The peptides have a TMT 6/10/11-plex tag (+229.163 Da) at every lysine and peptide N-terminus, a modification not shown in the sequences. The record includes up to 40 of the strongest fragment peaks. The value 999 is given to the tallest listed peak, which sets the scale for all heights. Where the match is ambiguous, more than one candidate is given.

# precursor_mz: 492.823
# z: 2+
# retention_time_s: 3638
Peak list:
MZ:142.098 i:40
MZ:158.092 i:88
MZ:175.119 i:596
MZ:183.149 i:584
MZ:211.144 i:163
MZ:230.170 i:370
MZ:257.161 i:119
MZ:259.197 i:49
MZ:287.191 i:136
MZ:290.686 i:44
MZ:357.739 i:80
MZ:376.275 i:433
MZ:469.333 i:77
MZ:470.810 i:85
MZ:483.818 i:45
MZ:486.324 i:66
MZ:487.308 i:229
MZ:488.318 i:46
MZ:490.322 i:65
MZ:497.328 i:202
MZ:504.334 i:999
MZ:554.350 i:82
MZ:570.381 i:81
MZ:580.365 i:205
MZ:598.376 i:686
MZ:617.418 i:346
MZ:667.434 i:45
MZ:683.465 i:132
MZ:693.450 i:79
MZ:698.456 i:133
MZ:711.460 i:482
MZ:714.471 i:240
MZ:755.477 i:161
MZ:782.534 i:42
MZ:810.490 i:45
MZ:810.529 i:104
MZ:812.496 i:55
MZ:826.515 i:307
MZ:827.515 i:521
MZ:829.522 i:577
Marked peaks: 175.119 y1 +R; 488.318 y4 +TLV; 698.456 y6 +PL; 287.191 b1 +G; 497.328 b3 +PL; 598.376 b4 +T; 711.460 b5 +L; 810.529 b6 +V; 158.092 y1-NH3; 257.161 y2-NH3; 580.365 b4-H2O; 693.450 b5-H2O; 259.197 a1; 469.333 a3; 570.381 a4; 683.465 a5; 782.534 a6; 483.818 prec-H2O 2+; 230.170 cleaved tag
Putative IDs:
- GPLTLVR, probability 98%
Mods: only the fixed ones
Theoretical neutral mass: 983.6331 Da
Measured neutral mass: 983.631 Da
Order taken from the database: P2-L3

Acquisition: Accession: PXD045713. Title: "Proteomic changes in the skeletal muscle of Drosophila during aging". Species sampled: Drosophila melanogaster. Conditions of this sample: run type: fraction series; strain: w1118; material: thorax (skeletal muscle), male; mixed conditions: age 1 week and 8 weeks; fraction: 7. Peptides were produced with trypsin as the protease. The mass spectrometer used was Orbitrap Fusion, with HCD as the fragmentation method.